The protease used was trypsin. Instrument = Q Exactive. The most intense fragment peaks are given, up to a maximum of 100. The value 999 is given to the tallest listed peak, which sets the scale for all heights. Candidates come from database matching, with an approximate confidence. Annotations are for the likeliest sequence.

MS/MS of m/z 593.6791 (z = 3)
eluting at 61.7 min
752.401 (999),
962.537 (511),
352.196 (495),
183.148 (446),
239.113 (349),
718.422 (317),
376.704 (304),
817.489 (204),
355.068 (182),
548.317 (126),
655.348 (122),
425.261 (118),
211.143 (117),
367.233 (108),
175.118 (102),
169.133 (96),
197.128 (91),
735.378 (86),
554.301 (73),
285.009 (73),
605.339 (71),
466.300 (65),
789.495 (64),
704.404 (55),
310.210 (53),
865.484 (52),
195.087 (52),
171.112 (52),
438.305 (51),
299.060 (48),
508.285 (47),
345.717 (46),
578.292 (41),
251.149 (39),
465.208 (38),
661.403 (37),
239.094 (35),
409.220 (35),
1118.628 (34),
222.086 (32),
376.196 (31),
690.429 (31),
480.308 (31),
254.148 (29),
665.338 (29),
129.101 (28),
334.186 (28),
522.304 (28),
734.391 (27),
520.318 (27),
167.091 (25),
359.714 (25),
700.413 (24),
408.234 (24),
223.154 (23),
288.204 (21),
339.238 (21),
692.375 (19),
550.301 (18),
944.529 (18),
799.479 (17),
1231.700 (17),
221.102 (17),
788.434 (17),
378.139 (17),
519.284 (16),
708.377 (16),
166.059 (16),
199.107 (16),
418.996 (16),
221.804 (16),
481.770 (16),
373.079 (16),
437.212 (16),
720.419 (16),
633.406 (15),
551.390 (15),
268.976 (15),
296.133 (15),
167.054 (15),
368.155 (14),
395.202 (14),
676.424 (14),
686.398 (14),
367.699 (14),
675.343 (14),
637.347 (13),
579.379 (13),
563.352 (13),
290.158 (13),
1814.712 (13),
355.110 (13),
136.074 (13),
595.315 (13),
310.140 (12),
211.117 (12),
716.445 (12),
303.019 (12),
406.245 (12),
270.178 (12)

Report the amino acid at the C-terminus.
Arginine [R].

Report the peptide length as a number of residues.
The peptide has 16 residues.

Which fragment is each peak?
175.118 = y1, 288.204 = y2, 425.261 = y3, 554.301 = y4, 655.348 = y5, 752.401 = y6, 376.704 = y6++, 865.484 = y7, 962.537 = y8, 481.770 = y8++, 1118.628 = y10, 1231.700 = y11, 239.113 = b2, 352.196 = b3, 548.317 = b5, 661.403 = b6, 718.422 = b7, 359.714 = b7++, 817.489 = b8, 408.234 = y3-NH3, 734.391 = y6-H2O, 735.378 = y6-NH3, 367.699 = y6-H2O++, 944.529 = y8-H2O, 522.304 = y9-H2O++, 221.102 = b2-H2O, 334.186 = b3-H2O, 700.413 = b7-H2O, 799.479 = b8-H2O, 211.117 = a2, 520.318 = a5, 633.406 = a6, 690.429 = a7, 789.495 = a8, 169.133 = internal PV-CO, 171.112 = internal IG, 183.148 = internal LP-CO, 197.128 = internal PV, 199.107 = internal PT, 211.143 = internal LP, 223.154 = internal HL-CO, 251.149 = internal HL, 254.148 = internal GVP, 270.178 = internal VIG, 310.210 = internal LPV, 367.233 = internal PVIG, 368.155 = internal TEH, 465.208 = internal PTEH, 466.300 = internal PVIGV, 563.352 = internal PVIGVP, 578.292 = internal PTEHL, 675.343 = internal PIPTEH

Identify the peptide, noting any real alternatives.
THLPVIGVPIPTEHLR
ID confidence: near certain, 99%
Other contenders: none

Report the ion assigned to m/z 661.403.
You are looking at b6 at m/z 661.403, which corresponds to the first 6 residues (THLPVI), charge 1+.

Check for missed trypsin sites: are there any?
No, none.

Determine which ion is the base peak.
m/z 752.401 represents y6, namely the last 6 residues (PTEHLR), charge 1+.

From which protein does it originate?
N5-carboxyaminoimidazole ribonucleotide mutase (purE, A0A0K2GI72), residues 100 to 115.